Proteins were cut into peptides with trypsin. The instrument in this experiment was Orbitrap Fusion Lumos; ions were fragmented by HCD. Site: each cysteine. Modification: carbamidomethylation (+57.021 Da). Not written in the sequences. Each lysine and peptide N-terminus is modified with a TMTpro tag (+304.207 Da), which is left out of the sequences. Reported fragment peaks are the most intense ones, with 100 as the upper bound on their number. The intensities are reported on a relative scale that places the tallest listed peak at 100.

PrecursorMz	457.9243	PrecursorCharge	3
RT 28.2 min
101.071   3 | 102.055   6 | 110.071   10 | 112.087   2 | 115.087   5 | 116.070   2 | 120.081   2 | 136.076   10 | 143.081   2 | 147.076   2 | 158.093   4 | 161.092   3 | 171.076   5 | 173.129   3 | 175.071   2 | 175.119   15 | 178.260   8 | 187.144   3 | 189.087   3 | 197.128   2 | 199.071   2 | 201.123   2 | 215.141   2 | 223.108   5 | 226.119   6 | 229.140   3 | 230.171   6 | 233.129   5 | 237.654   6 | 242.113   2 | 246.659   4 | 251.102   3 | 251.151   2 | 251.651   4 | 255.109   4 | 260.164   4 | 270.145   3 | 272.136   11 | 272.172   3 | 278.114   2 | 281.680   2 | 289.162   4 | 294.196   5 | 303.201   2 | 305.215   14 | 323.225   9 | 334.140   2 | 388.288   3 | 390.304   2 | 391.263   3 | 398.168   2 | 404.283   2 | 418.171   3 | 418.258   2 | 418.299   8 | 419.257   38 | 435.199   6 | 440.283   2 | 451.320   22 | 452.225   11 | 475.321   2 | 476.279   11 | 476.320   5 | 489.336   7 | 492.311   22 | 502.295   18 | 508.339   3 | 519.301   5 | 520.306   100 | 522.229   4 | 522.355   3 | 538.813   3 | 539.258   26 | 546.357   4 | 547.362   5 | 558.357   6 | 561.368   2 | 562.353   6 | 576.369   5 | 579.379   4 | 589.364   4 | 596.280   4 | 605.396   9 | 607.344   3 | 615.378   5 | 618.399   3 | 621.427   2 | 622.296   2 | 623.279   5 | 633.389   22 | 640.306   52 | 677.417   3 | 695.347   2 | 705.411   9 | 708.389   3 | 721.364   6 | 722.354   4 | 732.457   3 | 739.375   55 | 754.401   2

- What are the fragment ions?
  175.119 → y1+
289.162 → y2+
452.225 → y3+
539.258 → y4+
640.306 → y5+
739.375 → y6+
419.257 → b1+
520.306 → b2+
633.389 → b3+
732.457 → b4+
158.093 → y1-NH3+
272.136 → y2-NH3+
435.199 → y3-NH3+
522.229 → y4-NH3+
622.296 → y5-H2O+
623.279 → y5-NH3+
721.364 → y6-H2O+
722.354 → y6-NH3+
502.295 → b2-H2O+
615.378 → b3-H2O+
391.263 → a1+
492.311 → a2+
605.396 → a3+
161.092 → int TS-CO
171.076 → int TS-H2O
173.129 → int VT-CO
187.144 → int TI-CO
189.087 → int TS
197.128 → int TI-H2O
201.123 → int VT
215.141 → int TI
223.108 → int SY-CO
251.102 → int SY
278.114 → int YN
112.087 → immonium R-NH3
136.076 → immonium Y
305.215 → whole tag

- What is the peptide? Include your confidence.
  NTIVTSYNR
Confidence: 0.99

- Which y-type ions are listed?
  y1, y2, y3, y4, y5 and y6.